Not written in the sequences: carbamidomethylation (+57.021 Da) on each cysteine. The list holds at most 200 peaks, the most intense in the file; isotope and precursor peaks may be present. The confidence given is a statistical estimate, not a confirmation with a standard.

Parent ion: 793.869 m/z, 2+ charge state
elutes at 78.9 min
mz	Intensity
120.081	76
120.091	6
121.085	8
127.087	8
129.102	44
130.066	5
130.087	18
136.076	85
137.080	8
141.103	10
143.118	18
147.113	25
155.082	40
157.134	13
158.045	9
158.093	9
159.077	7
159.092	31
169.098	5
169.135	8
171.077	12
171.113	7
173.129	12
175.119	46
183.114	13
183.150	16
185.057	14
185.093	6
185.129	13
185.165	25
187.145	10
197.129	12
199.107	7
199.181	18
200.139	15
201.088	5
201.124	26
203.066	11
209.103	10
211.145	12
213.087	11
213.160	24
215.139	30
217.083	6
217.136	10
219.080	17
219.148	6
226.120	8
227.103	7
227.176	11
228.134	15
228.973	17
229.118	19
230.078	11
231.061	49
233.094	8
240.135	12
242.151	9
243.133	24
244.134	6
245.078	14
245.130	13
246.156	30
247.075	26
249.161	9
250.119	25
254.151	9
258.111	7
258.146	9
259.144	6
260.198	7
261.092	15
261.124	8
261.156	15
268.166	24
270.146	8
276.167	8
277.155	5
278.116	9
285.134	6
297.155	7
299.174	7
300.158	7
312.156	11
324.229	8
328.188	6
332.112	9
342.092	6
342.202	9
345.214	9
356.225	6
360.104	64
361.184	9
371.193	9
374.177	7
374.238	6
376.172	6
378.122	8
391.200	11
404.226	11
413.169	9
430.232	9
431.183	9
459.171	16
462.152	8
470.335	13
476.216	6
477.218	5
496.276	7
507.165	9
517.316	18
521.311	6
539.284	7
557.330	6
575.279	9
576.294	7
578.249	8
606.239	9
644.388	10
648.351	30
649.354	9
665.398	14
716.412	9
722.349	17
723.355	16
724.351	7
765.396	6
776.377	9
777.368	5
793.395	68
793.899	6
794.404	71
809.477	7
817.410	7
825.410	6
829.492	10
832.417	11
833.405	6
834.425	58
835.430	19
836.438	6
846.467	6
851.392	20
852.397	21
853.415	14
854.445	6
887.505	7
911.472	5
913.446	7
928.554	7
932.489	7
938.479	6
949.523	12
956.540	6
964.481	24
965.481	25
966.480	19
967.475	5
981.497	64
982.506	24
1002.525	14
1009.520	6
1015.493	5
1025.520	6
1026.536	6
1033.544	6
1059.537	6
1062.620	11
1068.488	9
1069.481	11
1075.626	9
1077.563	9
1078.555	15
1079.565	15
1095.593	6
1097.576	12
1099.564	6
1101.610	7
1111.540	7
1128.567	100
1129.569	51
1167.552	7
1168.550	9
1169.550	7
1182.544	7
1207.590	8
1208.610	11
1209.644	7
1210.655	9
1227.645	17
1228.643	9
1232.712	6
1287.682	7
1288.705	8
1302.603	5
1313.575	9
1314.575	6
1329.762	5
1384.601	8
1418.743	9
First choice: N(+0.98)DEVFFWMLQTR
Match confidence: 0.98
PTMs: deamidation on N1 | Molecular formula: C73H103N17O21S | Calculated mass: 1585.7235 Da | Intensity explained: 30% | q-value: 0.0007 | Precursor neutral mass: 1585.723 Da | Order not fixed by the main ion series: N1-D2
Annotated peaks: {"120.081": "F immonium", "121.085": "F immonium iso1", "158.093": "y1-NH3", "159.092": "W immonium", "175.119": "y1", "203.066": "a2", "231.061": "b2", "259.144": "y2-NH3", "276.167": "y2", "332.112": "a3", "342.092": "b3-H2O", "360.104": "b3", "404.226": "y3", "459.171": "b4", "517.316": "y4", "578.249": "a5", "606.239": "b5", "648.351": "y5", "649.354": "y5 iso1", "817.410": "y6-NH3", "834.425": "y6", "835.430": "y6 iso1", "836.438": "y6 iso2", "964.481": "y7-NH3", "965.481": "y7-NH3 iso1", "966.480": "y7-NH3 iso2", "981.497": "y7", "982.506": "y7 iso1", "1111.540": "y8-NH3", "1128.567": "y8", "1129.569": "y8 iso1", "1227.645": "y9", "1228.643": "y9 iso1"}

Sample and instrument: Sample conditions: organism: Metallosphaera javensis; material: whole cells; treatment: none (host monoculture). Cleaved with trypsin. The spectra come from Orbitrap Exploris 480, and fragmentation was by HCD.